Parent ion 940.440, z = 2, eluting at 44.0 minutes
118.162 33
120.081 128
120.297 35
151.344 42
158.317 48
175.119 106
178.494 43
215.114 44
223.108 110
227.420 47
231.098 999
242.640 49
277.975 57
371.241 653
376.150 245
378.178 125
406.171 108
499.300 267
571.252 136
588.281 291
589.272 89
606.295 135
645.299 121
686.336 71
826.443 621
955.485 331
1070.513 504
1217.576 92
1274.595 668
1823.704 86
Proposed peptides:
1) GSNFSLGFDEPTEQPVR | 99%
Modifications: none
Theoretical neutral mass: 1878.8748 Da
Intensity explained: 82%
Backbone bonds with an ion: 9 of 16
From protein: Jupiter microtubule associated homolog 1 (JPT1, Q9UK76)
Residues: 27-43
Taxon: Homo sapiens
Peak labels:
- 120.08: imm. F
- 175.12: y1
- 231.10: internal-TE
- 371.24: y3
- 378.18: a4
- 406.17: b4
- 499.30: y4
- 588.28: b6-H2O
- 606.30: b6
- 645.30: b7-H2O
- 826.44: y7
- 955.49: y8
- 1070.51: y9
- 1217.58: y10
- 1274.60: y11

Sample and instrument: The sample material stems from Homo sapiens. How were the ions fragmented? By HCD.